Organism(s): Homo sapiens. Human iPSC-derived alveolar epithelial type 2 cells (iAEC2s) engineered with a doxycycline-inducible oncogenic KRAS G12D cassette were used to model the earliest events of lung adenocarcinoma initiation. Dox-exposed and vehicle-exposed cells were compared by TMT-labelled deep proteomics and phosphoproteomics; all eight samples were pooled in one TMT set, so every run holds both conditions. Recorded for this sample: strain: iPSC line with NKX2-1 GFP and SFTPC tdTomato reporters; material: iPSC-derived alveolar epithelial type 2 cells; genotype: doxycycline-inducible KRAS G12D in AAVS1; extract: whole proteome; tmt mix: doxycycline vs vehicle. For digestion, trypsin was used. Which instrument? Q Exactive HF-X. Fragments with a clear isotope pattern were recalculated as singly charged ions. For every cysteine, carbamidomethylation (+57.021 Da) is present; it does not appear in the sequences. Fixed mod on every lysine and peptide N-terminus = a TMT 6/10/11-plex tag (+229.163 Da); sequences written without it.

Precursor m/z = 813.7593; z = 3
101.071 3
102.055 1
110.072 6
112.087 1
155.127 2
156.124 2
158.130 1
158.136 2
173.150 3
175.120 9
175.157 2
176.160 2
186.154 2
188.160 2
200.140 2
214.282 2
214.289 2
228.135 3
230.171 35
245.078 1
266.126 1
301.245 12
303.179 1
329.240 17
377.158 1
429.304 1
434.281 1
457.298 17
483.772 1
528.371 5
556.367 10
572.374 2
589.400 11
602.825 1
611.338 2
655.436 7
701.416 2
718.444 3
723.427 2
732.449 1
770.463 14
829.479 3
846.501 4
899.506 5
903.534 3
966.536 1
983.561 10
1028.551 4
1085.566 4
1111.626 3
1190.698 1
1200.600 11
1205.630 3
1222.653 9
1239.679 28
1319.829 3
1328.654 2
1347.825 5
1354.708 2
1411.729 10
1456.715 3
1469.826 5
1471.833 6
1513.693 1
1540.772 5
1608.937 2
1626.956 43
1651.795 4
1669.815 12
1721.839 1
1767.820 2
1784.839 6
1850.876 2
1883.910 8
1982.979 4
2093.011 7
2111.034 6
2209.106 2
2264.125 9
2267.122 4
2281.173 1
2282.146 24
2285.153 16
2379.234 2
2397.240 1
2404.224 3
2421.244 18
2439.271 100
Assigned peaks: {"175.12": "y1 +R", "589.40": "y3 +GK", "718.44": "y4 +E", "846.50": "y5 +Q", "983.56": "y6 +H", "1111.63": "y7 +Q", "1239.68": "y8 +Q", "1354.71": "y9 +D", "1411.73": "y10 +G", "1540.77": "y11 +E", "1669.82": "y12 +E", "1784.84": "y13 +D", "1883.91": "y14 +V", "1982.98": "y15 +V", "2111.03": "y16 +Q", "329.24": "b1 +V", "457.30": "b2 +Q", "556.37": "b3 +V", "655.44": "b4 +V", "770.46": "b5 +D", "899.51": "b6 +E", "1028.55": "b7 +E", "1085.57": "b8 +G", "1200.60": "b9 +D", "1328.65": "b10 +Q", "1456.72": "b11 +Q", "1721.84": "b13 +HQ", "1850.88": "b14 +E", "572.37": "y3-NH3", "701.42": "y4-NH3", "829.48": "y5-NH3", "966.54": "y6-NH3", "483.77": "y6-NH3++", "1222.65": "y8-NH3", "611.34": "y8-H2O++", "1651.80": "y12-H2O", "1767.82": "y13-NH3", "2093.01": "y16-H2O", "301.25": "a1", "429.30": "a2", "528.37": "a3", "2439.27": "precursor", "200.14": "int. QV-CO", "228.14": "int. QV", "245.08": "int. DE", "266.13": "int. QH", "101.07": "imm(Q)", "102.06": "imm(E)", "110.07": "imm(H)", "112.09": "imm(R-NH3)", "230.17": "cleaved tag"}
Likeliest peptide: VQVVDEEGDQQHQEGKR (99%)
Elemental formula: C96[13C]8H169N29[15N]2O36; Theoretical neutral mass: 2438.2556 Da; Mass error: +0.2 ppm; Matched intensity: 70%; Taxon: Homo sapiens